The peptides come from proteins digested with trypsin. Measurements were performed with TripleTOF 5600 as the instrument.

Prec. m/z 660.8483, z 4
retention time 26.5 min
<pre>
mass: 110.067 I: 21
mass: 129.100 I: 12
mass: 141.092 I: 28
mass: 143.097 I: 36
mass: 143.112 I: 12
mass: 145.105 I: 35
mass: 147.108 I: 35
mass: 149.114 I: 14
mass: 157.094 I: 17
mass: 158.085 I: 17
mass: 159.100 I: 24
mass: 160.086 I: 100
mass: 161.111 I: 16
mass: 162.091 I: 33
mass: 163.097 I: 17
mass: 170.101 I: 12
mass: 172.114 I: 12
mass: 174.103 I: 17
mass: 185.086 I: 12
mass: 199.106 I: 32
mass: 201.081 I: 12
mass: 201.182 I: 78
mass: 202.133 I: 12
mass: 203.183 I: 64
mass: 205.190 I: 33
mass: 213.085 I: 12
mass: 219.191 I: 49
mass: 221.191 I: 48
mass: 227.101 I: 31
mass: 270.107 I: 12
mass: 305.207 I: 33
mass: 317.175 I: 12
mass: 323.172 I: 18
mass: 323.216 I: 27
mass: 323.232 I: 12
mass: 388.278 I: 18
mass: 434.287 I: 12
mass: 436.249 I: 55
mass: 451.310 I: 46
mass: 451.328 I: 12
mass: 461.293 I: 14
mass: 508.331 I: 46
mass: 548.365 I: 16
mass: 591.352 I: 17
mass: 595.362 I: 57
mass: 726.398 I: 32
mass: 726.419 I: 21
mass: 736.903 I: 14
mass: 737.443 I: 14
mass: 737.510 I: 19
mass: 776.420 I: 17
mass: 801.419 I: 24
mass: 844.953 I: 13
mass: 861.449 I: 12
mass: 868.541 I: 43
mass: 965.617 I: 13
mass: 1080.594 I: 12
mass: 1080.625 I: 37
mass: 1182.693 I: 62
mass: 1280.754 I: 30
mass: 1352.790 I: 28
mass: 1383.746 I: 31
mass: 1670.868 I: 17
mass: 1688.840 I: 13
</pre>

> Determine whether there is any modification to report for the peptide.
Yes. Present: an iTRAQ 8-plex tag on the N-terminus, an iTRAQ 8-plex tag on K2 and an iTRAQ 8-plex tag on K16.

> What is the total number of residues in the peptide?
It has 16 residues.

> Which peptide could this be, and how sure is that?
[+304.2054]-MK[+304.2054]PDFSSAESPEMSGK[+304.2054] [99%]

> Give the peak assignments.
y1 (451.310), y2 (508.331), y3 (595.362), y4 (726.419), b1 (436.249), b2 (868.541), b3 (965.617), b4 (1080.625), b8++ (736.903), b9++ (801.419), b10 (1688.840), b10++ (844.953), y1-NH3 (434.287), b7-H2O (1383.746), b10-H2O (1670.868)

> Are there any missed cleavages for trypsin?
No, none.

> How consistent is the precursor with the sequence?
Computed m/z 660.8499, giving -2.3 ppm error.